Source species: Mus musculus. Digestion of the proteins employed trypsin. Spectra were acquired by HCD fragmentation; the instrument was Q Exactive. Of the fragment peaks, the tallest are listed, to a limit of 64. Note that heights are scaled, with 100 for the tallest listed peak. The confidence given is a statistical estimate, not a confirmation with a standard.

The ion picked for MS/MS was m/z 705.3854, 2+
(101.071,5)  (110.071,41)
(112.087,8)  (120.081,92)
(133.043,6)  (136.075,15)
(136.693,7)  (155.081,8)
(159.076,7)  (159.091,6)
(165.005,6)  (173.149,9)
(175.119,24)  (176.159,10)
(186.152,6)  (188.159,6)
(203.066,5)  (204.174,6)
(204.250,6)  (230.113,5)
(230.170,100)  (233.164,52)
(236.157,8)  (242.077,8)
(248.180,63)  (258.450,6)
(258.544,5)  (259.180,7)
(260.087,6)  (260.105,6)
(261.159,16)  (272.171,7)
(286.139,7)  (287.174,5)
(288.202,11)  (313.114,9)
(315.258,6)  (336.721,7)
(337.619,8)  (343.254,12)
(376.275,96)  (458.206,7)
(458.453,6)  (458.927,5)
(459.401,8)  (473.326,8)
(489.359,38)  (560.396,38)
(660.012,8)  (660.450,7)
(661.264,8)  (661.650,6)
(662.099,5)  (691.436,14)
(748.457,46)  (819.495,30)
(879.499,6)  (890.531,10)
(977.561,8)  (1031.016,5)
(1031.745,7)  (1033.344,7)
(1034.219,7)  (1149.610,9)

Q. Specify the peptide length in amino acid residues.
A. It has 12 residues.

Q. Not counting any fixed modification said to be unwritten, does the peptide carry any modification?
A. Yes. What should be reported: a TMT 6/10/11-plex tag on K12.

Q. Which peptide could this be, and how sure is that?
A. {"FLGDSAAGMAIK(tmt)": "99%"}

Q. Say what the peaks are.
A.
m/z 120.08: imm. F
m/z 159.08: int SA
m/z 203.07: int DS
m/z 230.11: int SAA
m/z 230.17: whole tag
m/z 233.16: a(2)
m/z 242.08: int GDS-H2O
m/z 260.09: int GDS
m/z 260.11: int AGM
m/z 261.16: b(2)
m/z 286.14: int LGD
m/z 376.28: y(1)
m/z 489.36: y(2)
m/z 560.40: y(3)
m/z 691.44: y(4)
m/z 748.46: y(5)
m/z 819.50: y(6)
m/z 890.53: y(7)
m/z 977.56: y(8)
m/z 1149.61: y(10)

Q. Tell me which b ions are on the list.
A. b2.

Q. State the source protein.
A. Hypoxia up-regulated protein 1 (Hyou1, Q9JKR6), residues 80 to 91.

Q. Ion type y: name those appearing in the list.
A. y1, y2, y3, y4, y5, y6, y7, y8 and y10.

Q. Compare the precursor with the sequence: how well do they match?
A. By calculation the m/z is 705.3866, which means an error of -1.8 ppm.